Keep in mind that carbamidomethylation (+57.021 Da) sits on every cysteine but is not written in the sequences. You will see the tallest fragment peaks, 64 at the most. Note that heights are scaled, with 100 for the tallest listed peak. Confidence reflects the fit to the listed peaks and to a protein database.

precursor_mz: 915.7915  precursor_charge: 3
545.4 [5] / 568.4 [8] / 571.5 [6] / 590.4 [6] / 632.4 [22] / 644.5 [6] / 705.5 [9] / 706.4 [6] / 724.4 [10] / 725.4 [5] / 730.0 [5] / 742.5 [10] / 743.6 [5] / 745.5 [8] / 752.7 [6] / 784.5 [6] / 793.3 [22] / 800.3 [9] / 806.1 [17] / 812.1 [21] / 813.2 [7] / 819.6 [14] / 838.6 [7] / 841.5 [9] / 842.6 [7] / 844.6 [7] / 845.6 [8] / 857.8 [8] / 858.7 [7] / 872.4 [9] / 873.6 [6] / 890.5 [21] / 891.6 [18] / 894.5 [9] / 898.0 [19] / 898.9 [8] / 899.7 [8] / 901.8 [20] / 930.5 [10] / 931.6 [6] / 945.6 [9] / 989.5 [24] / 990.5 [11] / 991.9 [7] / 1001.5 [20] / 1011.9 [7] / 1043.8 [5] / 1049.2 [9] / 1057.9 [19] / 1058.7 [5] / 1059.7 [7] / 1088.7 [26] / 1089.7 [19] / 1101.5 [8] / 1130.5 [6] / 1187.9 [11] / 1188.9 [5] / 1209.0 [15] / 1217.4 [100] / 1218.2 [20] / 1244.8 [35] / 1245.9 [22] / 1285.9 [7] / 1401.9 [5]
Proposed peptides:
1. VGGVPPTGPHPFNITSGAEGQISNQQR (fairly confident, 90%)
Chemical formula: C118H185N37O39 | Theoretical neutral mass: 2744.3630 Da | Error: -3.8 ppm | Matched intensity: 31% | Backbone bonds with an ion: 8 of 26 | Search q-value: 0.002 | Neutral mass: 2744.353 Da | Order not fixed by the main ion series: V1-V4, P5-S16, G20-Q21, N24-R27
Identified fragments:
y4+ 545.4
b7-H2O+ 590.4
y5+ 632.4
y6+ 745.5
y23+++ 812.1
y8+ 930.5
y8+ isotope 931.6
b21++ 1001.5
b22++ 1057.9
y9+ 1059.7
y10+ 1130.5
y11+ 1187.9
y11+ isotope 1188.9
y23++ 1217.4

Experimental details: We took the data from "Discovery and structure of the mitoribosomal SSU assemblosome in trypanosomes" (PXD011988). Material from Trypanosoma brucei brucei TREU927 was analysed. Recorded for this sample: strain: TREU927; material: affinity-purified mitoribosomal small subunit assembly intermediate. The enzyme used for digestion was trypsin. The instrument in this experiment was LTQ Orbitrap Elite. The fragment scans are low resolution (about ±0.5 m/z).